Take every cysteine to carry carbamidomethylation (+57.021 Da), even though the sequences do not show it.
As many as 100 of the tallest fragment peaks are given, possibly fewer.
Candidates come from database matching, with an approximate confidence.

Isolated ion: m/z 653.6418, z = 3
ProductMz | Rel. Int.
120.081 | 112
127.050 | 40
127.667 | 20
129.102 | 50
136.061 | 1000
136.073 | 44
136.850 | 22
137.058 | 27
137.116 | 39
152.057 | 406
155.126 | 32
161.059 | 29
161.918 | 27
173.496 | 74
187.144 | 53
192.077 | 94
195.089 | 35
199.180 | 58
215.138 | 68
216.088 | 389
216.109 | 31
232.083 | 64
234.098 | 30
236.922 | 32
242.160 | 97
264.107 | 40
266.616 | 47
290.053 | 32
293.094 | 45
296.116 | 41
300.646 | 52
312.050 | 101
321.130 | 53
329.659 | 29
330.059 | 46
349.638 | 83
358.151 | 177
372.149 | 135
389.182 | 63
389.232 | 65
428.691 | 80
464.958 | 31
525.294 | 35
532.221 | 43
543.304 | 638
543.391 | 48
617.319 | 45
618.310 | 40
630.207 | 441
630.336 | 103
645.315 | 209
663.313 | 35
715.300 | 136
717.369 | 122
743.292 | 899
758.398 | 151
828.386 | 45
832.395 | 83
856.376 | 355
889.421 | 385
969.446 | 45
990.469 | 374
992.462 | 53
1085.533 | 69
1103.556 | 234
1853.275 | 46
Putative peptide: HGS[Phospho]GPNIILTGDSSPGFSK[Label:13C(6)15N(2)], probability 0.99
Formula: C75[13C]6H128N21[15N]2O31P
Calculated mass: 1957.9026 Da
Mass error: +0.5 ppm
Bonds covered: 13 of 18
Observed mass: 1957.904 Da
Residues the ladder does not order: H1-G2, S3-N6, P15-G16
Annotation:
  120.08 imm. F
  137.12 y1-H2O
  155.13 y1
  187.14 internal LT-CO
  195.09 b2
  215.14 internal LT
  242.16 y2
  264.11 b3-H3PO4
  266.62 b6-H3PO4²⁺
  321.13 b4-H3PO4
  372.15 b7²⁺
  389.18 internal SPGF
  389.23 y3
  428.69 b8²⁺
  525.29 y5-H2O
  543.30 y5
  630.21 b6
  630.34 y6
  645.32 b7-H3PO4
  715.30 a7
  717.37 y7
  743.29 b7
  758.40 b8-H3PO4
  828.39 a8
  832.40 y8
  856.38 b8
  889.42 y9
  990.47 y10
  1085.53 y11-H2O
  1103.56 y11

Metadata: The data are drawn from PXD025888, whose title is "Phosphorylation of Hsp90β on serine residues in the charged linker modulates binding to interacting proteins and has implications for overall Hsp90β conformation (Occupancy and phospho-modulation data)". The material is from Homo sapiens. Spectrometer: Orbitrap Fusion.